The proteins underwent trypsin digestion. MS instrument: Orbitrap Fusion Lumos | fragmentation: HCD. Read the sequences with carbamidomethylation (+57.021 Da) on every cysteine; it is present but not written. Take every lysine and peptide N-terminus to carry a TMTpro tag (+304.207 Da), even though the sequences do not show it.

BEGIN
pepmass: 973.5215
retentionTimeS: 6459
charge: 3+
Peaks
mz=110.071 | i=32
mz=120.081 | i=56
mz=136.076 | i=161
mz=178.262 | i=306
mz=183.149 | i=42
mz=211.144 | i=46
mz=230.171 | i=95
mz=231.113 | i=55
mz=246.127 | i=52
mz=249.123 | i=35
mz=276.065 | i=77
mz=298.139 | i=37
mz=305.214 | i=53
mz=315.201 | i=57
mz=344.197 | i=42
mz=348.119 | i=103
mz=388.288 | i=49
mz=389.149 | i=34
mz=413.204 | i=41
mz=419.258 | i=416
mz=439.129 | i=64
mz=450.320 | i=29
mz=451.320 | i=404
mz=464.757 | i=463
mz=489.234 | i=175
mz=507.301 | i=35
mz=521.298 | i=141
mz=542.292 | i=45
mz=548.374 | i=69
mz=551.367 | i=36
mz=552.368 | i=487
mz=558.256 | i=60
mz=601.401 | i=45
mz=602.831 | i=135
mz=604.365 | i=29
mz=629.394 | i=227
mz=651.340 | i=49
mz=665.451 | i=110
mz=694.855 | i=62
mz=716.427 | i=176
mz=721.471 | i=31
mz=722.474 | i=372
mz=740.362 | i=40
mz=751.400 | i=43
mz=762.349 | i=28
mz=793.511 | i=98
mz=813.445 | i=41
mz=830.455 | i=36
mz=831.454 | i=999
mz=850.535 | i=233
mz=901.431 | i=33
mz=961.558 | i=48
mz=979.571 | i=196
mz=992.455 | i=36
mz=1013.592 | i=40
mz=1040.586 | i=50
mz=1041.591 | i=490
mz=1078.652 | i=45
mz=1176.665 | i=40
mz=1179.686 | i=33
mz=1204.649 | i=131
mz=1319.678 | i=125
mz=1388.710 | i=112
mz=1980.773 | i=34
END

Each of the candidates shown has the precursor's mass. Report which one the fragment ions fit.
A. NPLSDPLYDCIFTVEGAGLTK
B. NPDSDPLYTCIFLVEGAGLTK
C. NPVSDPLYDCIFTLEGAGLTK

Best fit: A
For the b and y ions, the match counts are 16 for A, 9 for B and 8 for C.

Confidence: 0.99
Assignments:
831.454: b5
1041.591: b7
552.368: y2
419.258: b1
451.320: y1
722.474: y4
850.535: y6
629.394: b3
979.571: y7
716.427: b4
489.234: internal DPLY
136.076: imm(Y)
1204.649: b8
1319.678: b9
665.451: y3
793.511: y5
276.065: internal DC
439.129: internal YDC
120.081: imm(F)
231.113: internal FT-H2O
305.214: tag ion
961.558: y7-H2O
211.144: internal PL
1078.652: y8
601.401: a3
183.149: internal PL-CO
813.445: b5-H2O
413.204: internal PLSD
1176.665: a8
1013.592: a7
249.123: internal FT
389.149: internal DCI
1179.686: y9
762.349: internal PLYDCI